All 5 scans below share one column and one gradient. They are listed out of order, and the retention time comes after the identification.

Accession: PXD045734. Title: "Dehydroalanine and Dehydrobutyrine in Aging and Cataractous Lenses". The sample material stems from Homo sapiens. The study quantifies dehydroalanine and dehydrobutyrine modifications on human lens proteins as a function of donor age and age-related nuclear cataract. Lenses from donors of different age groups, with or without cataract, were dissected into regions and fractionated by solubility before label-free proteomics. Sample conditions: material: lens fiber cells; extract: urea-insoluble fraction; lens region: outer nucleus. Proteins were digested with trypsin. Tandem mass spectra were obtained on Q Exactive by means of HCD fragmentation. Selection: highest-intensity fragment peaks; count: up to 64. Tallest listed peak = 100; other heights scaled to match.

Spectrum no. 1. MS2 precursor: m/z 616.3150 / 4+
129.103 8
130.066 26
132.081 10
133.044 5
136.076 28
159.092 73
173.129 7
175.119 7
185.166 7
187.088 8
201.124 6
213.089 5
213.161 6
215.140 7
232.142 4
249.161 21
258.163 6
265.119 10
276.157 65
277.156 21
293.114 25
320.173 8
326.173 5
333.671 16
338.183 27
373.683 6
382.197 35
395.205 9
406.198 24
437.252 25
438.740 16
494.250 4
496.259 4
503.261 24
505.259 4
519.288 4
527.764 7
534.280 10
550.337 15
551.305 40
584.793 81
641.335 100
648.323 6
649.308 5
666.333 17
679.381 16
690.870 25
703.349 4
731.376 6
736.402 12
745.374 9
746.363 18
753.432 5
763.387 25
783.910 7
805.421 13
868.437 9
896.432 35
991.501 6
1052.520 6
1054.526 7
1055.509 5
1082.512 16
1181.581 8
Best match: SLHVLEGC[Carbamidomethyl]WVLYELPN[Deamidated]YRGR, probability 99%
What each peak is:
133.04,imm C(cam)
136.08,imm Y
159.09,imm W
173.13,a2
175.12,y1
185.17,internal VL-CO
201.12,b2
213.09,internal PN[Deamidated]
213.16,internal VL
232.14,y2
249.16,internal LY-CO
265.12,internal YE-CO
276.16,y4++
277.16,internal LY
293.11,internal YE
320.17,b3-H2O
326.17,internal LPN[Deamidated]
333.67,y5++
338.18,b3
373.68,y6-NH3++
382.20,y6++
406.20,internal LYE
437.25,b4
438.74,y7++
503.26,y8++
534.28,y4-NH3
550.34,b5
551.31,y4
584.79,y9++
641.34,y10++
649.31,y5-NH3
666.33,y5
679.38,b6
690.87,y11++
736.40,b7
746.36,y6-NH3
763.39,y6
783.91,y12++
868.44,a8
896.43,b8
1054.53,y17-NH3++
1082.51,b9
1181.58,b10
Recorded at 49.0 min

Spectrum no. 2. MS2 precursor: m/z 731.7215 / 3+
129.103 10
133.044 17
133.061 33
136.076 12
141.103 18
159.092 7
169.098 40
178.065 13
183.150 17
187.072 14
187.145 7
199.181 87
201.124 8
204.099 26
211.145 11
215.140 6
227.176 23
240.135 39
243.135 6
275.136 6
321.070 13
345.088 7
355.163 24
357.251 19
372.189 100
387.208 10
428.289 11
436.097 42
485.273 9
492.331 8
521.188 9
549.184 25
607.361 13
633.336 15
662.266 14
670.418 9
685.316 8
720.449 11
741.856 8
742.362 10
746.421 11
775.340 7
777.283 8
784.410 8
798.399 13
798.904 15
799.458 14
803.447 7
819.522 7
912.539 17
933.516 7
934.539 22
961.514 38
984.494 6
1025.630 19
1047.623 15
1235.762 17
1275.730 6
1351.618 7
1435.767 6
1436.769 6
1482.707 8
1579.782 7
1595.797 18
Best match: LIC[Carbamidomethyl]C[Carbamidomethyl]DILDVLDKHLIPAAN, probability 99%
What each peak is:
133.04,imm C(cam)
133.06,y1
141.10,internal PA-CO
169.10,internal PA
183.15,internal IP-CO
187.07,y2-NH3
199.18,a2
204.10,y2
211.15,internal IP
227.18,b2
240.14,internal PAA
275.14,y3
321.07,internal C[Carbamidomethyl]C[Carbamidomethyl]
355.16,y4-NH3
372.19,y4
387.21,b3
436.10,internal C[Carbamidomethyl]C[Carbamidomethyl]D
485.27,y5
492.33,internal KHLI
549.18,internal IC[Carbamidomethyl]C[Carbamidomethyl]D
662.27,b5
798.40,b13++
798.90,b13++ M+1
961.51,y9-NH3
1595.80,b13
Recorded at 54.6 min

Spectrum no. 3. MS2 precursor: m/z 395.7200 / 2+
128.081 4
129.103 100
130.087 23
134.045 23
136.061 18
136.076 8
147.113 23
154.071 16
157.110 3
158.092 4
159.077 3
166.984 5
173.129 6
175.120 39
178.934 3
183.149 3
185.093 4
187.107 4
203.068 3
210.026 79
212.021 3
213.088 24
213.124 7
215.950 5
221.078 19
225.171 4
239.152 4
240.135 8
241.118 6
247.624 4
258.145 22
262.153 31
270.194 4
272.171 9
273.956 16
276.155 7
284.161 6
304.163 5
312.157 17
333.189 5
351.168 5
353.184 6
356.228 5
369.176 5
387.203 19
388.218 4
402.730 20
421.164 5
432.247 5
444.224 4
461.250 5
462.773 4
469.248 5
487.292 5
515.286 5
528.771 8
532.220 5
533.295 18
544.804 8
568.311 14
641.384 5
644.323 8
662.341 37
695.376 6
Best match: KETGVEK, probability 98%
What each peak is:
129.10,y1-H2O
130.09,y1-NH3
147.11,y1
240.14,b2-H2O
241.12,b2-NH3
258.15,b2
276.16,y2
387.20,parent-NH3++
432.25,y4
487.29,a5
515.29,b5
533.30,y5
644.32,b6
662.34,y6
Recorded at 18.0 min

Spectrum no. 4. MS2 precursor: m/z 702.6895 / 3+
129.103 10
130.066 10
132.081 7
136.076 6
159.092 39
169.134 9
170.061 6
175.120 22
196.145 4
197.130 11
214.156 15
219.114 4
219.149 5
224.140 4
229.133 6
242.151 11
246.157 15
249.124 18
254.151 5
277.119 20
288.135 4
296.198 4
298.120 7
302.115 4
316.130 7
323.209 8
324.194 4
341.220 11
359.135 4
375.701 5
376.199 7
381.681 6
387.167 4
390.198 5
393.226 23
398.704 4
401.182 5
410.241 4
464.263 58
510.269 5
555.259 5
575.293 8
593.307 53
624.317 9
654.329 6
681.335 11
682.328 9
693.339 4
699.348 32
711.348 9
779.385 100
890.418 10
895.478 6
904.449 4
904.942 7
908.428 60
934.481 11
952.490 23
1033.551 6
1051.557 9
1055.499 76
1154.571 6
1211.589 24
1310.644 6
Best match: QIVWN[Deamidated]GPVGVFEWEAFAR, probability 95%
What each peak is:
159.09,imm W
169.13,internal PV-CO
175.12,y1
197.13,internal PV
214.16,a2
219.11,internal AF
224.14,b2-H2O
229.13,y2-NH3
242.15,b2
246.16,y2
249.12,internal FE-CO
254.15,internal GPV
277.12,internal FE
288.14,internal EW-CO
298.12,internal EW-H2O
302.12,internal WN[Deamidated]
316.13,internal EW
323.21,b3-H2O
324.19,b3-NH3
341.22,b3
359.14,internal WN[Deamidated]G
376.20,y3-NH3
381.68,y6-NH3++
387.17,internal WEA
390.20,y6++
393.23,y3
401.18,internal VWN[Deamidated]
464.26,y4
510.27,b4-NH3
575.29,y5-H2O
593.31,y5
624.32,b5-H2O
681.34,b6-H2O
682.33,b6-NH3
699.35,b6
779.39,y6
890.42,y7-H2O
895.48,b8
908.43,y7
934.48,b9-H2O
952.49,b9
1033.55,b10-H2O
1051.56,b10
1055.50,y8
1154.57,y9
1211.59,y10
Recorded at 57.4 min

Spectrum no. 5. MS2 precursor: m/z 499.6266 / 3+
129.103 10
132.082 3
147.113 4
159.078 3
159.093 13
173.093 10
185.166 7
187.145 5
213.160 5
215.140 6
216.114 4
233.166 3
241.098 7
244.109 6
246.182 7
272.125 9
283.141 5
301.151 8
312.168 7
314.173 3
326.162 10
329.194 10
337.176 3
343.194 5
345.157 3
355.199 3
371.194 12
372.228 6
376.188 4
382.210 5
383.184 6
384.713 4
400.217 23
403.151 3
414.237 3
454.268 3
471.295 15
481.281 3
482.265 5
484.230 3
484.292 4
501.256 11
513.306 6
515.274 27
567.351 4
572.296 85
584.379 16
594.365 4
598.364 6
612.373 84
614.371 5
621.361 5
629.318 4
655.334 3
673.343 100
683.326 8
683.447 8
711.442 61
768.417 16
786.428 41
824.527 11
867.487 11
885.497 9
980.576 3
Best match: KGDVVIVLTGWRPG, probability 99%
What each peak is:
159.08,internal TG
159.09,imm W
173.09,y2
185.17,internal VI-CO
187.15,internal LT-CO
213.16,internal VI
215.14,internal LT
216.11,internal GW-CO
244.11,internal GW
272.13,internal GDV
283.14,b3-H2O
301.15,b3
312.17,y3-NH3
314.17,internal DVV
329.19,y3
337.18,y6++
345.16,internal TGW
371.19,internal GDVV
372.23,a4
382.21,b4-H2O
384.71,y7-H2O++
400.22,b4
481.28,b5-H2O
482.27,b5-NH3
501.26,internal TGWR
515.27,y4
572.30,y5
584.38,a6
594.37,b6-H2O
612.37,b6
655.33,y6-H2O
673.34,y6
683.45,a7
711.44,b7
768.42,y7-H2O
786.43,y7
824.53,b8
867.49,y8-H2O
885.50,y8
980.58,y9-H2O
Recorded at 44.3 min